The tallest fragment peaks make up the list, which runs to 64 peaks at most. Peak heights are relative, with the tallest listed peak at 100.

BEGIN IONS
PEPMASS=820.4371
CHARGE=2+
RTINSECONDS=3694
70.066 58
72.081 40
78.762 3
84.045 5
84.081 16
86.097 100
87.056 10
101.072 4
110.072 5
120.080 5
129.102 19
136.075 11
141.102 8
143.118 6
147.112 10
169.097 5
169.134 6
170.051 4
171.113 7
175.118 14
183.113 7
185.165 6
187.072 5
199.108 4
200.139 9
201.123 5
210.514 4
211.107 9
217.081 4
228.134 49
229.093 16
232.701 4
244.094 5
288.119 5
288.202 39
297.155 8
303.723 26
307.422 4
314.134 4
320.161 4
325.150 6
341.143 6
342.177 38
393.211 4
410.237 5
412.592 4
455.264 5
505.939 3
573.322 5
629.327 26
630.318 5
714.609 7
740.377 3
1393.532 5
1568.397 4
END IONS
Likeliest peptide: INNLSLENLPEDLR [very likely, 90%]
Theoretical neutral mass: 1638.8577 Da
Explained intensity: 59%
Cleavages seen: 6 of 13
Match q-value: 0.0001
Observed mass: 1638.860 Da
Order taken from the database: I1-N2, S5-L9, P10-D12
Marked peaks:
  70.066 Imm-P
  84.045 Imm-E-H2O
  86.097 Imm-L/I
  87.056 Imm-N
  175.118 y1
  183.113 internal LS-H2O
  200.139 a2
  201.123 internal LS
  211.107 b2-NH3
  228.134 b2
  229.093 internal NN
  244.094 internal EN
  288.202 y2
  325.150 b3-NH3
  342.177 b3
  455.264 b4
  629.327 y5

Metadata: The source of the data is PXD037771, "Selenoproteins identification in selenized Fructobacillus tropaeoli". Sample: Fructobacillus tropaeoli. Sample details: strain: CRL 2034; material: cell-free extract; medium: MRSf; time: 24 h growth; extract: size-exclusion chromatography selenium peak fraction, trypsin digest. Peptides were produced with trypsin as the protease. Peptides were fragmented with HCD and the spectra were recorded on Q Exactive HF.